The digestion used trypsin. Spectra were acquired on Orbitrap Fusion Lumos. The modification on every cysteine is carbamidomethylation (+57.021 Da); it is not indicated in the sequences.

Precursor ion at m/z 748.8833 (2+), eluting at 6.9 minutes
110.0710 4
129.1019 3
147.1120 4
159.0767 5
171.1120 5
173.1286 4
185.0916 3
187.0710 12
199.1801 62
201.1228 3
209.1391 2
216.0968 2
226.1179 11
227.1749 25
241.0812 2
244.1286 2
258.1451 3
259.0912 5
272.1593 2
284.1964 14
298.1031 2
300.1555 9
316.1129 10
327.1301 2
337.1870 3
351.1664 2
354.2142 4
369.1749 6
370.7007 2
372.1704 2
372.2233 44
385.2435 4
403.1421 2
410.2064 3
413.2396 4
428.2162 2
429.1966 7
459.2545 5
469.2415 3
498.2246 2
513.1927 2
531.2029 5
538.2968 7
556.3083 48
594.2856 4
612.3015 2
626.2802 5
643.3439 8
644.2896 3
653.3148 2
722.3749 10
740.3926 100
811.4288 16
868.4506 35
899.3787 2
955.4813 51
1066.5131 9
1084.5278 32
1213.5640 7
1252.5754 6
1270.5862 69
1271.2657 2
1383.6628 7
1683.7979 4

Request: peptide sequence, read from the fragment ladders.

Precursor record: m/z 748.8833 | charge 2+ | neutral mass 1495.752 Da.

y ions in order from the C-terminus, measured from water plus a proton (19.018):
y1 147.1120: +128.0942 = K
y3 372.2233: +225.1113 = a mass that would fit P + Q
y4 459.2545: +87.0312 = S
y5 556.3083: +97.0538 = P
y6 643.3439: +87.0356 = S
y7 740.3926: +97.0487 = P
y8 811.4288: +71.0362 = A
y9 868.4506: +57.0218 = G
y10 955.4813: +87.0307 = S
y11 1084.5278: +129.0465 = E
y12 1213.5640: +129.0362 = E
y13 1270.5862: +57.0222 = G
y14 1383.6628: +113.0766 = L/I
Difference between MH+ and the last y ion: 113.10 = L/I

Starting from a proton (1.007), the b series reads from the N-terminus:
b2 227.1749: +226.1676 = maybe L/I + L/I
b3 284.1964: +57.0215 = G
b4 413.2396: +129.0432 = E

The steps fix LLGEESGAPSPS{225.1113}K, where a mass stands for residues that they leave open. Any L could be I.

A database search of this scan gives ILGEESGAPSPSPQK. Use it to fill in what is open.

Gap 225.1113 -> PQ (225.111)
Calculated mass 1495.752 Da; observed 1495.752 Da.

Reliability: 99%
Peak identities: y7 (740.3926) | y13 (1270.5862) | a2 (199.1801) | y10 (955.4813) | y5 (556.3083) | y3 (372.2233) | y9 (868.4506) | y11 (1084.5278) | b2 (227.1749) | y8 (811.4288) | b3 (284.1964) | int(GE) (187.0710) | int(PQ) (226.1179) | int(GEE) (316.1129) | y7-H2O (722.3749) | int(LGE) (300.1555) | y11-H2O (1066.5131) | y6 (643.3439) | y5-H2O (538.2968) | y12 (1213.5640) | int(LGEE) (429.1966) | y14 (1383.6628) | y13-H2O (1252.5754) | int(PSPS) (369.1749) | int(LG) (171.1120) | y4 (459.2545) | int(GE-CO) (159.0767) | int(EE) (259.0912) | int(PSPSPQ) (594.2856) | a4 (385.2435) | b4 (413.2396) | y1 (147.1120) | y3-H2O (354.2142) | int(PS) (185.0916) | y2-NH3 (258.1451) | y10-H2O++ (469.2415) | y1-H2O (129.1019) | int(GEE-H2O) (298.1031) | int(GEES) (403.1421) | y7++ (370.7007) | int(EE-H2O) (241.0812) | int(SGA) (216.0968)